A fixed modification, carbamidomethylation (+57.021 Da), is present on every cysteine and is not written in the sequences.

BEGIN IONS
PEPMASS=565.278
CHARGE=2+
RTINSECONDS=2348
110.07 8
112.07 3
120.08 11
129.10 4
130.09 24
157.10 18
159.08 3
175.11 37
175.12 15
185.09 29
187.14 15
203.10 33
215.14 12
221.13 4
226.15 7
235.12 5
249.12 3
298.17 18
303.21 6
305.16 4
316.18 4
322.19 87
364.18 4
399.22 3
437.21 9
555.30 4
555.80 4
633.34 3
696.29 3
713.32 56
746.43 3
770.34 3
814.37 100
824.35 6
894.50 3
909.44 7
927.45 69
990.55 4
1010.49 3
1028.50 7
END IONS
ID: TTLTFEDFR (very high)
Modified residues: none
Elemental formula: C51H76N12O17
Backbone bonds with an ion: 7 of 8
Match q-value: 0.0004
Protein: 3-methyl-2-oxobutanoate dehydrogenase (2-methylpropanoyl-transferring) (Fjoh_4512, A5FBA2)
Residues: 8-16
Protein's organism: Flavobacterium johnsoniae
Measured neutral mass: 1128.541 Da
Identified fragments: {"175.12": "y1+", "322.19": "y2+", "437.21": "y3+", "713.32": "y5+", "814.37": "y6+", "927.45": "y7+", "1028.50": "y8+", "203.10": "b2+", "316.18": "b3+", "305.16": "y2-NH3+", "696.29": "y5-NH3+", "909.44": "y7-H2O+", "1010.49": "y8-H2O+", "185.09": "b2-H2O+", "298.17": "b3-H2O+", "399.22": "b4-H2O+", "175.11": "a2+", "187.14": "internal-TL-CO", "215.14": "internal-TL", "221.13": "internal-TF-CO", "249.12": "internal-TF", "120.08": "imm(F)"}

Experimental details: Organism: Flavobacterium johnsoniae UW101. Experimental condition: strain: UW101; extract: SDS-PAGE gel bands, trypsin digest. Proteins were cut into peptides with trypsin. The spectra were recorded on Orbitrap Fusion Lumos.